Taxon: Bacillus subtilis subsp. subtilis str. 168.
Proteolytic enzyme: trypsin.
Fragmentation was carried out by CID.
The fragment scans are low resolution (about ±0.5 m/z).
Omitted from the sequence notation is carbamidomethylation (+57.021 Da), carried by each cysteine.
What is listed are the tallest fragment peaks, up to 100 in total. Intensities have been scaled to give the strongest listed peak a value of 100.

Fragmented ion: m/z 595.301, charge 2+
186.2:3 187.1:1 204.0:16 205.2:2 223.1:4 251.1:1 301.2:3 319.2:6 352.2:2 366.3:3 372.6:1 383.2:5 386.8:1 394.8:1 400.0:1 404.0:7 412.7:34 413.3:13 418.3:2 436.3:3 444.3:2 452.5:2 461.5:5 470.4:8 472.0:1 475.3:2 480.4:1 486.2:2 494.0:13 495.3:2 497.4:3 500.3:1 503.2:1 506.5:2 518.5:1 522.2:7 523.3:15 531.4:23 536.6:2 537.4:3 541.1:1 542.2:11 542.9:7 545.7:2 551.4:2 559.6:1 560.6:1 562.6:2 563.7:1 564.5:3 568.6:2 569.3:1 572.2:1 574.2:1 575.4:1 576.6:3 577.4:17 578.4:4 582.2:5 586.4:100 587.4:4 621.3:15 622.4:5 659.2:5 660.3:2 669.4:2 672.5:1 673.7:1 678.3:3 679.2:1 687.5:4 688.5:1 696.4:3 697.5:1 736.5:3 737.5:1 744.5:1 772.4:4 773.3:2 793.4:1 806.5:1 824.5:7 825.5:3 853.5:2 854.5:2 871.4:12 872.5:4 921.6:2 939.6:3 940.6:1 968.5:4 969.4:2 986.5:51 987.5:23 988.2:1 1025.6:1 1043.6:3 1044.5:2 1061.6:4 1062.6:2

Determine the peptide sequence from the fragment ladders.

The neutral mass is 1188.587 Da for the 2+ precursor at m/z 595.301.

y ions in order from the C-terminus, measured from water plus a proton (19.018):
y2 204.0: +185.0 = a gap that may be A + N, or G + K/Q (this step gives no order)
y3 319.2: +115.2 = D
y5 531.4: +212.2 = a gap that may be D + P, or L/I + V (this step gives no order)
y6 687.5: +156.1 = R
y7 824.5: +137.0 = H
y8 939.6: +115.1 = D
The gap from the last y ion to the whole peptide (MH+) is 250.0, which corresponds to a gap that may be H + L/I, or S + Y (this step gives no order)

b fragments, read from the N-terminus, starting with one proton (1.007):
b ion 366.3: +365.3 = residues left unassigned
b ion 659.2: +292.9 = a gap that may be H + R (this step gives no order)
b ion 772.4: +113.2 = L/I
b ion 871.4: +99.0 = V
b ion 986.5: +115.1 = D
b ion 1043.6: +57.1 = G
MH+ less water exceeds the last b ion by 128.0, corresponding to K/Q

Putting the steps together: [250.0]DHRLVDG(K/Q). This is not a full sequence. L = Leu or Ile.

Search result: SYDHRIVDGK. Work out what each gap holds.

250.0 Da is SY, whose residues add up to 250.095.
Whole peptide: calculated 1188.589 Da, measured 1188.587.

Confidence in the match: 0.99
Matched peaks:
204.0 y2
319.2 y3
531.4 y5
687.5 y6
824.5 y7
412.7 y7^2
939.6 y8
470.4 y8^2
366.3 b3
659.2 b5
772.4 b6
871.4 b7
986.5 b8
494.0 b8^2
1043.6 b9
186.2 y2-18
301.2 y3-18
669.4 y6-18
968.5 b8-18
223.1 a2
586.4 prec-18^2
660.3 b5 13C
688.5 y6 13C
773.3 b6 13C
825.5 y7 13C
872.5 b7 13C
940.6 y8 13C
987.5 b8 13C
1044.5 b9 13C